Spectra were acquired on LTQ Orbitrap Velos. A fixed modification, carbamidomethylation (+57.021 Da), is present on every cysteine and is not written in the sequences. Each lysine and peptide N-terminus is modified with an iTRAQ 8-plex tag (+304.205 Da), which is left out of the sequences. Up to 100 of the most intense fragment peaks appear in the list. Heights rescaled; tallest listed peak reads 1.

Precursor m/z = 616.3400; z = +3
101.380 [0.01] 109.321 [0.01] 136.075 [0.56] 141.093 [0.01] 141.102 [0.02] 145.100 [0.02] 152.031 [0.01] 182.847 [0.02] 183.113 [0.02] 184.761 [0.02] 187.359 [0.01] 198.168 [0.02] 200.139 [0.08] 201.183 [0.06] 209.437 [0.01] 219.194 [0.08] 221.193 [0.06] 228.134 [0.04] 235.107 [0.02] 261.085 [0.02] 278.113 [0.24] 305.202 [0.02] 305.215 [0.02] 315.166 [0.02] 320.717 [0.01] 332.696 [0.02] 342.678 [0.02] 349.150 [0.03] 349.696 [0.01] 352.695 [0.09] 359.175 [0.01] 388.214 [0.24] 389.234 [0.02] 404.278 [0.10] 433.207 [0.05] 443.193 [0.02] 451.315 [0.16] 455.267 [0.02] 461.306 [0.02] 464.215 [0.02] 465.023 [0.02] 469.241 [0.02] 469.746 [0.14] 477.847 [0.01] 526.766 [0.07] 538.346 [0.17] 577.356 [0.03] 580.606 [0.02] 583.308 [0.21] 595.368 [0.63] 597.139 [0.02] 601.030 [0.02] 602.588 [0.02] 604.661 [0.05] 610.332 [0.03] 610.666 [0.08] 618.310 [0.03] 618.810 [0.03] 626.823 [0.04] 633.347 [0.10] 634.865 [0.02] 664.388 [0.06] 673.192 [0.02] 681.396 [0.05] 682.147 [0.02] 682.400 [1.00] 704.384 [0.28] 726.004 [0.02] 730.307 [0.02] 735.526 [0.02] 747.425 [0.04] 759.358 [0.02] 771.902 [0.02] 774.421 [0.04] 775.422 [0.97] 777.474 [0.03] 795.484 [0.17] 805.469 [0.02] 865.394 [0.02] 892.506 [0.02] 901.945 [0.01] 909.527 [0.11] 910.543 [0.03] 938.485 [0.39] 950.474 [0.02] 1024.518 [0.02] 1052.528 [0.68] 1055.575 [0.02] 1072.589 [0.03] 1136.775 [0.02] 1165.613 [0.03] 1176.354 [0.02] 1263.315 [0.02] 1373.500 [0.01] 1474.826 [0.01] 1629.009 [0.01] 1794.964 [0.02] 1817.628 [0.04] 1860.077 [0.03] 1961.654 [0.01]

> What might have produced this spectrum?
VGGDAAYNLSGSK (high, 99%)

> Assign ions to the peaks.
451.32 y1, 538.35 y2, 595.37 y3, 682.40 y4, 795.48 y5, 909.53 y6, 455.27 y6++, 1072.59 y7, 404.28 b1, 633.35 b4, 704.38 b5, 775.42 b6, 938.49 b7, 1052.53 b8, 1165.61 b9, 577.36 y3-H2O, 664.39 y4-H2O, 332.70 y4-H2O++, 777.47 y5-H2O, 892.51 y6-NH3, 747.43 a6, 1024.52 a8, 610.33 prec-H2O+++, 610.67 prec-NH3+++, 200.14 int NL-CO, 228.13 int NL, 235.11 int AY, 278.11 int YN, 315.17 int NLS, 349.15 int AYN, 136.08 imm Y, 305.22 cleaved tag, 910.54 y6 isotope

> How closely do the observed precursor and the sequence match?
Compared with the calculated m/z (616.3421), the error amounts to -3.5 ppm.

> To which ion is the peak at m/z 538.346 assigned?
The ion y2 gives the peak at m/z 538.346; it corresponds to the last 2 residues (SK), charge 1+.

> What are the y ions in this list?
y1, y2, y3, y4, y5, y6 and y7.